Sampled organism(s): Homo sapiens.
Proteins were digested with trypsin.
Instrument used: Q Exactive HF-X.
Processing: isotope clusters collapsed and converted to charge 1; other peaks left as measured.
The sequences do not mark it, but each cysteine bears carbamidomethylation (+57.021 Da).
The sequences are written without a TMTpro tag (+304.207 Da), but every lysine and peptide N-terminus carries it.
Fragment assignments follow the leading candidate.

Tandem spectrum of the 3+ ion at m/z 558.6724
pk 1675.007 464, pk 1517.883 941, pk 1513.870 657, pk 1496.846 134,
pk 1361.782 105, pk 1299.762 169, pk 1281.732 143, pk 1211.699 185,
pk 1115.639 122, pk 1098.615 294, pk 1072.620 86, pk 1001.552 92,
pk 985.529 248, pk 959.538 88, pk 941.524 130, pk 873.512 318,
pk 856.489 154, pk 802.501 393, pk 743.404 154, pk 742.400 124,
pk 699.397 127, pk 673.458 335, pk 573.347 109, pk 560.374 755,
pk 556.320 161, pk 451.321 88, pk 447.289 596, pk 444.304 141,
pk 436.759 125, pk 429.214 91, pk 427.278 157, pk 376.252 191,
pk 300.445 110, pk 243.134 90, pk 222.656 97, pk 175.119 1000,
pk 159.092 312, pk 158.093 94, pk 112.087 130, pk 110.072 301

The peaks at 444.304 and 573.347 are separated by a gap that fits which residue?
The residue matching the gap of 129.043 is glutamate (E), residue mass 129.043.

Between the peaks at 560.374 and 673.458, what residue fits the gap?
Observed difference: 113.084. Matching residue: leucine or isoleucine (L/I). Residue mass: 113.084.

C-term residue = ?
The residue is arginine (R).

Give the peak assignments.
y1 = 175.12 | y3 = 444.30 | y3++ = 222.66 | y4 = 573.35 | y6++ = 436.76 | y7 = 1001.55 | b1 = 376.25 | b2 = 447.29 | b3 = 560.37 | b4 = 673.46 | b5 = 802.50 | y1-NH3 = 158.09 | y3-NH3 = 427.28 | y4-NH3 = 556.32 | y5-NH3 = 742.40 | y10-NH3 = 1281.73 | int LE = 243.13 | int ELW = 429.21 | immonium R-NH3 = 112.09 | immonium W = 159.09

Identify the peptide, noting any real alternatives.
AALLELWELRR
Confidence: secure